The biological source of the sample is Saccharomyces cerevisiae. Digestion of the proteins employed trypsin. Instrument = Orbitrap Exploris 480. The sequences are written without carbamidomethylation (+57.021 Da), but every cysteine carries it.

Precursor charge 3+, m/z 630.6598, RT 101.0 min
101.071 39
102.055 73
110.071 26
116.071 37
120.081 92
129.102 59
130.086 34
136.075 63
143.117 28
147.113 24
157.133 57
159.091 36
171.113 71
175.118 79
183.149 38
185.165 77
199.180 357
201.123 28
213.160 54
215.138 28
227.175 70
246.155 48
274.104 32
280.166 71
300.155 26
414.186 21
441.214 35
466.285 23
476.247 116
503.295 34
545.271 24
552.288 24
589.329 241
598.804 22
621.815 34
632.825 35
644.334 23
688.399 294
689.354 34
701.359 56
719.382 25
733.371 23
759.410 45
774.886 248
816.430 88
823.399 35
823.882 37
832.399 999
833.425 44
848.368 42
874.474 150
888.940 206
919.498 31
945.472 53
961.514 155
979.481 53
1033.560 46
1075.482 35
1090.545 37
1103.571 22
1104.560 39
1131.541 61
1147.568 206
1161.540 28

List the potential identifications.
LIDFNRWEGGAQTVQR, probability 0.99

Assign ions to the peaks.
175.118,y1
503.295,y4
816.430,y8
945.472,y9
644.334,y11^2
774.886,y13^2
832.399,y14^2
888.940,y15^2
227.175,b2
759.410,b6
823.399,y14-H2O^2
823.882,y14-NH3^2
199.180,a2
201.123,internal TV
101.071,immonium Q
102.055,immonium E
120.081,immonium F
159.091,immonium W